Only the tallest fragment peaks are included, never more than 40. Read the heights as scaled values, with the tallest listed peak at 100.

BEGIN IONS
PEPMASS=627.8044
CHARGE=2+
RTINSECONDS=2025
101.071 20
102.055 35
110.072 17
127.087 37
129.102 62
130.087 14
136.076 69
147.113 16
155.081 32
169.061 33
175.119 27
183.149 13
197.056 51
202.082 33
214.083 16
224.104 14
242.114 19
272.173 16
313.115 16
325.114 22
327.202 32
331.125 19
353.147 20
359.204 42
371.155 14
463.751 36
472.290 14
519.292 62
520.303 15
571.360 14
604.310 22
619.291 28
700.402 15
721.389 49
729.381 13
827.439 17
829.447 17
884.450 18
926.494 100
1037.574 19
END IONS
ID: GPSEYPTKNYV (90%)
Mods: none
Cleavages seen: 4 of 10
Order taken from the database: G1-P2, P6-V11
Interpreted peaks: imm. E at 102.055, a2 at 127.087, imm. Y at 136.076, b2 at 155.081, b3-H2O at 224.104, b3 at 242.114, int(PTK) at 327.202, b4-H2O at 353.147, b4 at 371.155, int(PTKNY) at 604.310, prec-NH3 2+ at 619.291, y6 at 721.389, y7 at 884.450

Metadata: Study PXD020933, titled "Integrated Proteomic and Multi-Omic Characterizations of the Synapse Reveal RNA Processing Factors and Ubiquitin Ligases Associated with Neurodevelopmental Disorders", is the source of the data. Organisms in this study: Homo sapiens and Mus musculus. Peptides were generated by digestion with trypsin. MS2 spectra: HCD, acquired on Q Exactive.